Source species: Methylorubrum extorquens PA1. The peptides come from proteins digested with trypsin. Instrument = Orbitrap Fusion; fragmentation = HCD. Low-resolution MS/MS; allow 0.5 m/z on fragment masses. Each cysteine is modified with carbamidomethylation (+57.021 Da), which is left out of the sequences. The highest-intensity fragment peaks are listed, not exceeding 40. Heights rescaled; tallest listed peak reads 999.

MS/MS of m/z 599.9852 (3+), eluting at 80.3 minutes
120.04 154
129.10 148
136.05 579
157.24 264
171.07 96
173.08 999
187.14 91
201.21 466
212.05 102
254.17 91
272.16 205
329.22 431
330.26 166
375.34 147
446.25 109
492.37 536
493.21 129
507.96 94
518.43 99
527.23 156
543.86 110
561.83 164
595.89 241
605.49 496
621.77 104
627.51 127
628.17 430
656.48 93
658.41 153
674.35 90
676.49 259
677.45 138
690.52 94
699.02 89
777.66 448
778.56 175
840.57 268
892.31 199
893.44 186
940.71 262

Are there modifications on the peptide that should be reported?
The answer is no.

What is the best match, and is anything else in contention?
1. TVTTGDVALYTALYGPR (99%)

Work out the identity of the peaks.
immonium Y 136.05, y1-H2O 157.24, a2 173.08, b2 201.21, y2-H2O 254.17, y2 272.16, y3 329.22, a4 375.34, y4 492.37, y4 iso1 493.21, y9-H2O^2 518.43, y9^2 527.23, b11^2 561.83, y5 605.49, b7-H2O 656.48, y6-H2O 658.41, b7 674.35, y6 676.49, y6 iso1 677.45, y7 777.66, y7 iso1 778.56, y8 940.71

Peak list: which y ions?
y2, y3, y4, y5, y6, y7, y8 and y9.

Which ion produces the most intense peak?
m/z 173.08, ion a2, the first 2 residues (TV), charge 1+, minus CO.

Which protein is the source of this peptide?
MaoC family dehydratase (KEC54_21300, A0AAX3WCD1), residues 25 to 41; the same sequence is also encoded elsewhere (other genes: 2).

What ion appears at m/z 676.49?
The peak at m/z 676.49 is assigned to y6, which represents the last 6 residues (ALYGPR), charge 1+.